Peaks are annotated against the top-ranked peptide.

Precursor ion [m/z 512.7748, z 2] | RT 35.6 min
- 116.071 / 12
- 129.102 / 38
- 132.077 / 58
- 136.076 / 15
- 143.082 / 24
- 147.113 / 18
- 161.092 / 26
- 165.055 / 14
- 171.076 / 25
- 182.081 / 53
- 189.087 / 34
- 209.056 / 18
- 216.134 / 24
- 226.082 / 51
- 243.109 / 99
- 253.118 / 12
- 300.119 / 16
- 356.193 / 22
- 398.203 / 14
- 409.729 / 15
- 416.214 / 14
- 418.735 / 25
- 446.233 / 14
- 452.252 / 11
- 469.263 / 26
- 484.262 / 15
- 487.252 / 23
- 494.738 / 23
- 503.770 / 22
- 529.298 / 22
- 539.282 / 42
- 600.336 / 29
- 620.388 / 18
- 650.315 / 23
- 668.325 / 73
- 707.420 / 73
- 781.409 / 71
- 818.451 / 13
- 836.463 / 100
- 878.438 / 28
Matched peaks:
y1 +K 147.113
y5 620.388
y6 +S 707.420
y7 +E 836.463
y7²⁺ 418.735
y8²⁺ +T 469.263
b2 +ST 189.087
b8 878.438
y1-H2O 129.102
y7-H2O 818.451
y7-H2O²⁺ 409.729
b2-H2O 171.076
b3-H2O 300.119
a2 161.092
p-H2O²⁺ 503.770
Best match: STESGRLFK
Confidence: very strong
PTMs: none; Explained intensity: 38%; Backbone bonds with an ion: 5 of 8; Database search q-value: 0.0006; Source protein: Coagulation factor VIII (F8, P00451); Species: Homo sapiens; Observed mass: 1023.535 Da; Order taken from the database: G5-F8
Likely also present: NQIESKAAY, charge 2, m/z 512.26; its peaks: y1 182.081, b2 243.109, y2 253.118, b3 356.193, y4 452.252, y5 539.282, y6 668.325, y7 781.409

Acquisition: Sample source (organism): Homo sapiens. The sample: extract: HLA-I bound peptides (immunoprecipitation). The spectra come from peptides that were not subjected to protease digestion. Spectra from Orbitrap Fusion Lumos, fragmentation method HCD.